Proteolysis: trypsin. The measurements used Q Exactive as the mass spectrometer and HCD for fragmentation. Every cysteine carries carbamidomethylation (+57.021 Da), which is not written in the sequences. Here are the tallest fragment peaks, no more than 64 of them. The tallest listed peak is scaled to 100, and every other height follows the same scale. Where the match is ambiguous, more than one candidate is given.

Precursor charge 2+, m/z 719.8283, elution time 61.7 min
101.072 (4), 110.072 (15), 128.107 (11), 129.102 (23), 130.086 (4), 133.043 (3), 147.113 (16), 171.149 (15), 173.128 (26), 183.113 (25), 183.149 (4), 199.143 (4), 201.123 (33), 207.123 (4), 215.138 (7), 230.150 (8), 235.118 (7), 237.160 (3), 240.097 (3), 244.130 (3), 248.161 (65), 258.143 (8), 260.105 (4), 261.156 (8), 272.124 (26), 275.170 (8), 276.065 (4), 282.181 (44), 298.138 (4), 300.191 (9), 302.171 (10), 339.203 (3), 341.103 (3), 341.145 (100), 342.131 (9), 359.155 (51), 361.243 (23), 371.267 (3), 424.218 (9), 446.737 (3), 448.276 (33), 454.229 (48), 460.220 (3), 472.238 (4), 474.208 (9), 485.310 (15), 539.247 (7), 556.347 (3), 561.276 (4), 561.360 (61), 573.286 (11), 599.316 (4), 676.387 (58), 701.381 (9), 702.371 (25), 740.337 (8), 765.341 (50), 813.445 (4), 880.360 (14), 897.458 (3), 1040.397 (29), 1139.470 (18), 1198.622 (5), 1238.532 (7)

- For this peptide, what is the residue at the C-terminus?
  Lysine, i.e. K.

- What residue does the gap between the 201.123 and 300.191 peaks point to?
  The spacing comes out at 99.068. That corresponds to valine (V), residue mass 99.068.

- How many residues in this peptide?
  12 residues in total.

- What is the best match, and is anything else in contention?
  VTVVCDPEDYNK
Chance of being right: 99%

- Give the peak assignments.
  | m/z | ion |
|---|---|
| 129.10 | y1-H2O+ |
| 130.09 | y1-NH3+ |
| 133.04 | C(cam) immonium |
| 147.11 | y1+ |
| 173.13 | a2+ |
| 183.11 | b2-H2O+ |
| 201.12 | b2+ |
| 244.13 | y2-NH3+ |
| 261.16 | y2+ |
| 282.18 | b3-H2O+ |
| 300.19 | b3+ |
| 342.13 | internal DPE |
| 424.22 | y3+ |
| 460.22 | internal TVVC |
| 539.25 | y4+ |
| 765.34 | y6+ |
| 880.36 | y7+ |
| 1040.40 | y8+ |
| 1139.47 | y9+ |
| 1238.53 | y10+ |

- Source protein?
  Bifunctional purine biosynthesis protein ATIC (NEMVEDRAFT_v1g170139, A7SFU6), residues 145 to 156.

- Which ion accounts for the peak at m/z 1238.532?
  The ion observed at m/z 1238.532 is y10+. It represents the last 10 residues (VVCDPEDYNK), charge 1+.

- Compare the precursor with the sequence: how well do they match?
  Calculation gives m/z 719.8296, hence an error of -1.8 ppm.

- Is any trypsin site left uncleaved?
  No.